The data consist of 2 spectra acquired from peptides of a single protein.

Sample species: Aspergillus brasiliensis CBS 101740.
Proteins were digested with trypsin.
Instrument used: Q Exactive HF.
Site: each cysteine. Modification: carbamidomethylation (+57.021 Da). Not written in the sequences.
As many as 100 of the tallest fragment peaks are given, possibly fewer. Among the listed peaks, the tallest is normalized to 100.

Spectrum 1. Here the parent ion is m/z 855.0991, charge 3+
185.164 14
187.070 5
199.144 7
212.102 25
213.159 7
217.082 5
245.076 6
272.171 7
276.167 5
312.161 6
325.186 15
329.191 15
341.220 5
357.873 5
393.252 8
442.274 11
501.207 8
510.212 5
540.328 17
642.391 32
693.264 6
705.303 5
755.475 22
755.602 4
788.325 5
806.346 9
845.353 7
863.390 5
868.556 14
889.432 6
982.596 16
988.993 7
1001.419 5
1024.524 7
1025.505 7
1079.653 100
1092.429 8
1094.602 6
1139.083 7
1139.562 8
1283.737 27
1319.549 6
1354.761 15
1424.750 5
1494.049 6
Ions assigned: y2+ +PR at 272.171, y3+ +G at 329.191, y4+ +L at 442.274, y6+ +TV at 642.391, y7+ +L at 755.475, y8+ +L at 868.556, y9+ +N at 982.596, y10+ +P at 1079.653, y10++ at 540.328, y12+ +GF at 1283.737, y13+ +A at 1354.761, b6+ at 693.264, b7+ +L at 806.346, y3-NH3+ at 312.161, b7-H2O+ at 788.325, b8-H2O+ at 845.353, b10-H2O+ at 1092.429, b13-H2O+ at 1319.549, int. VL-CO at 185.164, int. PN at 212.102, int. VL at 213.159, int. PNL at 325.186, int. PNCYLG at 705.303
Top hit: TGPNCYLGCSVAGFPNLLTVLGPR
Probability correct: 99%

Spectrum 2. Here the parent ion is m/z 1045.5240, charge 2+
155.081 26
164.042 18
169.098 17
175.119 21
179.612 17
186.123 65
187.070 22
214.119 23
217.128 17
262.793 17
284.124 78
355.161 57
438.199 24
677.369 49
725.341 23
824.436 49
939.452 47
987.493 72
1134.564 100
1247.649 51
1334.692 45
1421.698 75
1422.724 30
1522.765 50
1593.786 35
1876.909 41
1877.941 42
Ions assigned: y1+ +R at 175.119, y7+ at 677.369, y8+ +F at 824.436, y9+ +Y at 987.493, y10+ +F at 1134.564, y11+ +L at 1247.649, y12+ +S at 1334.692, y13+ +S at 1421.698, y14+ +T at 1522.765, y15+ +A at 1593.786, y18+ +PGE at 1876.909, b2+ +NV at 214.119, b10-NH3+ at 939.452, a2+ at 186.123, int. PG at 155.081, int. GE at 187.070, int. PGE at 284.124, int. PGEA at 355.161
Top hit: NVPGEATSSLFYFGGLGAFR
Probability correct: 99%

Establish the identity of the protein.
FAD/NAD(P)-binding domain-containing protein (ASPBRDRAFT_136090, A0A1L9U6X5).

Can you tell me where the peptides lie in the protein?
TGPNCYLGCSVAGFPNLLTVLGPR (407-430), NVPGEATSSLFYFGGLGAFR (501-520).

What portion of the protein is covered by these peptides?
Of the 548 residues in the protein, the peptides cover 44, or 8%.